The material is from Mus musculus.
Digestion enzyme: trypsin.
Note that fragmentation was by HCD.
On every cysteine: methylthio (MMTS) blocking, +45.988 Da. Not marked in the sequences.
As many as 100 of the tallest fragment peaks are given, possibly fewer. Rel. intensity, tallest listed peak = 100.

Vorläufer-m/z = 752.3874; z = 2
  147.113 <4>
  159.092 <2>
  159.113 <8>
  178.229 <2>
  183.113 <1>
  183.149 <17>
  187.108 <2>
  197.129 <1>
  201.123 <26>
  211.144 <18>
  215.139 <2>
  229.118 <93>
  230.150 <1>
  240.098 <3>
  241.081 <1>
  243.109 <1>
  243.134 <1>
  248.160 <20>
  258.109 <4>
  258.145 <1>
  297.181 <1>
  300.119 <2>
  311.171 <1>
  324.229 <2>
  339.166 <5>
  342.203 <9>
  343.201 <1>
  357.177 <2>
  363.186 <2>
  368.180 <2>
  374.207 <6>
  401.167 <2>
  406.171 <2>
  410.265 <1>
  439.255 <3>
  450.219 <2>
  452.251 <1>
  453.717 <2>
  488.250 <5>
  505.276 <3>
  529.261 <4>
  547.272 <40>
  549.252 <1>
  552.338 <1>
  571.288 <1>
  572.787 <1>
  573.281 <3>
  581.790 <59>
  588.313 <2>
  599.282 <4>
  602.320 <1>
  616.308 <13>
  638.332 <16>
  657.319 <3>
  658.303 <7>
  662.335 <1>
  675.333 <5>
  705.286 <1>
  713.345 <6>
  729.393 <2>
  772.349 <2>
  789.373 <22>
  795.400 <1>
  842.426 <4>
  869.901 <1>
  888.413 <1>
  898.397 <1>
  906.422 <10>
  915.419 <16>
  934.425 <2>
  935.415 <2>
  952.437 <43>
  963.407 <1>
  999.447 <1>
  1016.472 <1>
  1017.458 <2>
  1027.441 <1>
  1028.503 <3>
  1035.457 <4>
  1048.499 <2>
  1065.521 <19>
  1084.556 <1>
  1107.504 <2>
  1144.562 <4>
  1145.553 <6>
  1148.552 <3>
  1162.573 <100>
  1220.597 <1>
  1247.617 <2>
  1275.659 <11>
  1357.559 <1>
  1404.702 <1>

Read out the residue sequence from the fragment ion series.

The precursor m/z of 752.3874 at charge 2+ translates to a neutral mass of 1502.760 Da.

y series, read from the C-terminus, beginning at water plus a proton (19.018):
y1 147.113: +128.095 = K
y2 248.160: +101.047 = T
y3 363.186: +115.026 = D
y4 450.219: +87.033 = S
y5 547.272: +97.053 = P
y6 675.333: +128.061 = Q
y7 789.373: +114.040 = N
y8 952.437: +163.064 = Y
y9 1065.521: +113.084 = L/I
y10 1162.573: +97.052 = P
y11 1275.659: +113.086 = L/I
y12 1404.702: +129.043 = E
Going from the last y ion to the whole peptide (MH+): 99.07 = V

b-ion series, N-terminus onward, starting at 1.007 (a proton):
b2 229.118: +228.111 = a gap consistent with D + L/I, or E + V, or M + P
b3 342.203: +113.085 = L/I
b4 439.255: +97.052 = P
b5 552.338: +113.083 = L/I

Peptide matched to the spectrum: VELPLYNQPSDTK, computed mass 1502.762 Da. The ladders do not distinguish L from I.

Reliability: 0.99
Peak labels: y1 147.113 | internal LP-CO 183.149 | a2 201.123 | internal LP 211.144 | internal EL-CO 215.139 | b2 229.118 | y2-H2O 230.150 | internal NQ 243.109 | internal EL 243.134 | y2 248.160 | internal PSD 300.119 | internal LPL 324.229 | b3 342.203 | y3 363.186 | internal PLY 374.207 | internal PSDT 401.167 | internal YNQ 406.171 | b4 439.255 | y4 450.219 | internal PLYN 488.250 | y5-H2O 529.261 | y5 547.272 | b5 552.338 | y10-H2O^2 572.787 | y10-NH3^2 573.281 | y10^2 581.790 | internal PLYNQ 616.308 | y11^2 638.332 | y6-H2O 657.319 | y6-NH3 658.303 | y6 675.333 | y7-NH3 772.349 | y7 789.373 | y8-H2O 934.425 | y8-NH3 935.415 | y8 952.437 | y9-NH3 1048.499 | y9 1065.521 | y10-H2O 1144.562 | y10-NH3 1145.553 | y10 1162.573 | y11 1275.659 | y12 1404.702